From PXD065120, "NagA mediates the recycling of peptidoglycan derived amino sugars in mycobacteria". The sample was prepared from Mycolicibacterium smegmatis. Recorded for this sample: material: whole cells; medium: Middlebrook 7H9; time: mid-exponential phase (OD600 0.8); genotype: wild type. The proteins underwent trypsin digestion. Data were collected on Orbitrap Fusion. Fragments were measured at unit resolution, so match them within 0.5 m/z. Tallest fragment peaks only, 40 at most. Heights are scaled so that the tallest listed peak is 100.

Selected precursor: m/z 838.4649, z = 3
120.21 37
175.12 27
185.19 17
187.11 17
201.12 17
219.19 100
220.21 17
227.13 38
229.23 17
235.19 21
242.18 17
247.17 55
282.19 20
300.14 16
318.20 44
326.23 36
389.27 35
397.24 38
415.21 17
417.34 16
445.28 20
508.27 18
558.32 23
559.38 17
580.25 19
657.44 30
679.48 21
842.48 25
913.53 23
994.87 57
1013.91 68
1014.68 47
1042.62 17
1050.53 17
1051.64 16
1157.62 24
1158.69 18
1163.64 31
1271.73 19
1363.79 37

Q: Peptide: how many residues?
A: Peptide length = 22 residues.

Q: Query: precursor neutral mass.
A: Evaluating 3 × (m/z − 1.00728) gives 2512.373 Da.

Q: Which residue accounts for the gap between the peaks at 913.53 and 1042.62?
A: They sit 129.09 apart, and that matches glutamate (E) (residue mass 129.04).

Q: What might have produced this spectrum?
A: FVAAVPPHILVVLDEAYVEYIR, probability 0.99

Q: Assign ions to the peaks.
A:
a2: 219.19
y17++: 1013.91
b2: 247.17
b3: 318.20
immonium F: 120.21
b4: 389.27
y1: 175.12
y6: 842.48
y9: 1157.62
y7: 913.53
y5: 679.48
y4: 580.25
y9 13C: 1158.69
y8: 1042.62
b2-H2O: 229.23
b3-H2O: 300.14

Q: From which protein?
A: Aromatic amino acid aminotransferase (pat, A0R5X8), residues 169 to 190.

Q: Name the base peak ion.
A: For m/z 219.19, the assignment is a2: the first 2 residues (FV), charge 1+, minus CO.

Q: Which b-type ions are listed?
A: b2, b3 and b4.